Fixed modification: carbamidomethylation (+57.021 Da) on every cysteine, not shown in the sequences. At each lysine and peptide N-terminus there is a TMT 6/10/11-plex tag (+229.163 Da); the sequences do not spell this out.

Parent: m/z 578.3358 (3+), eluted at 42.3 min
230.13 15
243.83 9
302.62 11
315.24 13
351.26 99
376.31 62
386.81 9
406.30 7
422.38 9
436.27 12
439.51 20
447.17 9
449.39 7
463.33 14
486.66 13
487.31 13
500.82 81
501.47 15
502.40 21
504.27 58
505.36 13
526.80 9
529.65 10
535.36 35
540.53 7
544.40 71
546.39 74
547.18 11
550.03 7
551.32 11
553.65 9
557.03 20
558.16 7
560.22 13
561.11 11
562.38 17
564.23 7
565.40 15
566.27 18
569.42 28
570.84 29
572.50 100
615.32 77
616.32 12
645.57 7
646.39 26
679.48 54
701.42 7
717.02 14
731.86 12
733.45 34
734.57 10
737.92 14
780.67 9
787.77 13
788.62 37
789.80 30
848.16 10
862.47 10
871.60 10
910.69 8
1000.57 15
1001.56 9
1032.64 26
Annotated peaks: y1+ 376.31, y2+ 504.27, y4+ 646.39, y5+ 733.45, y6+ 862.47, y8+ 1032.64, b4+ 701.42, b4++ 351.26, b5++ 386.81, b6+ 871.60, b6++ 436.27, b7+ 1000.57, b7++ 500.82, b8++ 544.40, b10++ 615.32, b11++ 679.48, y2-NH3+ 487.31, b3-NH3+ 569.42, b8-H2O++ 535.36, b9-H2O++ 570.84, a1+ 315.24, precursor-H2O+++ 572.50, y2+ isotope 505.36, y5+ isotope 734.57, b7+ isotope 1001.56
Best match: LRSDAVESAAQK [firm]
Modifications: only the fixed ones | Molecular formula: C68[13C]8H131N19[15N]2O24 | Calculated monoisotopic mass: 1731.9885 Da | Precursor mass error: -1.7 ppm | Explained intensity: 62% | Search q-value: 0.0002 | Source protein: Probable RNA polymerase II nuclear localization protein SLC7A6OS (SLC7A6OS, Q96CW6) | Residues: 30-41 | Protein's organism: Homo sapiens | Neutral mass: 1731.986 Da

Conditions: Sample organism: Homo sapiens. Sample details: fraction: 2. The sample was digested using trypsin. Spectra were recorded on Orbitrap Fusion Lumos using CID fragmentation. Fragments were measured at unit resolution, so match them within 0.5 m/z.